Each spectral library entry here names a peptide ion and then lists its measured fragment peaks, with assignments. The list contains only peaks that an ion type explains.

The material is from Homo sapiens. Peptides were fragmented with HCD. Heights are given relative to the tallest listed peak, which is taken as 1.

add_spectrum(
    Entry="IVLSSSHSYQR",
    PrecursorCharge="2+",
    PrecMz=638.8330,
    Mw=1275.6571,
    x=[175.119, 185.164, 201.122, 213.159, 326.242, 476.217, 523.753, 532.758, 553.271, 582.294, 629.826, 690.328, 777.362, 864.395, 951.424, 1064.507],
    ab=[0.105, 0.728, 0.089, 0.626, 0.075, 0.327, 0.134, 0.643, 0.250, 0.265, 0.085, 0.303, 0.255, 0.405, 0.905, 1.000],
    label=["y1", "a2", "LS internal", "b2", "b3", "y8 2+", "y9-H2O 2+", "y9 2+", "y4", "y10 2+", "prec-H2O 2+", "y5", "y6", "y7", "y8", "y9"]
)
Reliability: 0.99

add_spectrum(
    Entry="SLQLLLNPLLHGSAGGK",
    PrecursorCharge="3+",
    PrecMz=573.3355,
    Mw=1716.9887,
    x=[129.102, 130.086, 147.112, 173.128, 183.149, 199.180, 201.123, 211.144, 214.154, 227.175, 228.134, 242.149, 251.150, 329.181, 355.233, 468.765, 476.244, 525.787, 613.303, 726.388, 936.522, 1050.564],
    ab=[0.531, 0.222, 0.407, 1.000, 0.199, 0.290, 0.433, 0.139, 0.155, 0.338, 0.177, 0.171, 0.174, 0.298, 0.137, 0.575, 0.273, 0.272, 0.471, 0.386, 0.711, 0.253],
    label=["y1-H2O", "y1-NH3", "y1", "a2", "PL-CO internal", "LL-CO internal", "b2", "PL internal", "LQ-CO internal", "LL internal", "LN internal", "LQ internal", "LH internal", "b3", "LQL internal", "y10 2+", "y6", "y11 2+", "y7", "y8", "y10", "y11"]
)
Reliability: 0.99